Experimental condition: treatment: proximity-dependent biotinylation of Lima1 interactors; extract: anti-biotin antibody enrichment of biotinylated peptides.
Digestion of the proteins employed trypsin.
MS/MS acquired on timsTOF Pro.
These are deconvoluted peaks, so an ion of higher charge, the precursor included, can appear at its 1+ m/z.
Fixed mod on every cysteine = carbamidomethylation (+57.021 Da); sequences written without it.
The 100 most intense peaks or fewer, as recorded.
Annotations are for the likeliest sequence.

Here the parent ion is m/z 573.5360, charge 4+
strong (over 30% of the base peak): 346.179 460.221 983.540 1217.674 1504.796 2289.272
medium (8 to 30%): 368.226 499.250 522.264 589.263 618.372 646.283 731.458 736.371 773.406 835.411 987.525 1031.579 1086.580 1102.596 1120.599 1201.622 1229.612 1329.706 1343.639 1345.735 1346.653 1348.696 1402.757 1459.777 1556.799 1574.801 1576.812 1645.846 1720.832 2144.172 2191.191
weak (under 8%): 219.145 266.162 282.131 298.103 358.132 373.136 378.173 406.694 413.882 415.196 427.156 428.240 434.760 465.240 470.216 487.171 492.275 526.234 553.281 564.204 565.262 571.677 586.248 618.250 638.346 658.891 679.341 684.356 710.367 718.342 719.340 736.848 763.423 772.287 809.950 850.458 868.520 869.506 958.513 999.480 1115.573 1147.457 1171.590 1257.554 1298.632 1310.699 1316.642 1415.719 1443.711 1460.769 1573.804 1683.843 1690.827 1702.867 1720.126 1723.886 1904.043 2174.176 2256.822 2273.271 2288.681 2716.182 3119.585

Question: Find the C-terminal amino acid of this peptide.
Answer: Leucine or isoleucine (L/I)

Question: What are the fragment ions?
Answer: 368.226 -> y3 +HVL; 618.372 -> y5 +HL; 731.458 -> y6 +I; 868.520 -> y7 +H; 434.760 -> y7++; 1031.579 -> y8 +Y; 1217.674 -> y10 +SV; 1345.735 -> y11 +Q; 1402.757 -> y12 +G; 1459.777 -> y13 +G; 1574.801 -> y14 +D; 1645.846 -> y15 +A; 1702.867 -> y16 +G; 346.179 -> b3 +M[+15.9949]VV; 460.221 -> b4 +N; 589.263 -> b5 +E; 646.283 -> b6 +G; 1556.799 -> y14-H2O; 358.132 -> internal DGGQ; 373.136 -> internal EGAD; 1460.769 -> y13 isotope

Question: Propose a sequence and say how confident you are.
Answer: M[+15.9949]VVNEGADGGQSVYHIHLHVL 99%

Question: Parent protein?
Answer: Adenosine 5'-monophosphoramidase HINT1 (Hint1, P70349), residues 96 to 116.

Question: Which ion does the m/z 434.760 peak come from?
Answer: At m/z 434.760: y7++, corresponding to the last 7 residues (HIHLHVL), charge 2+.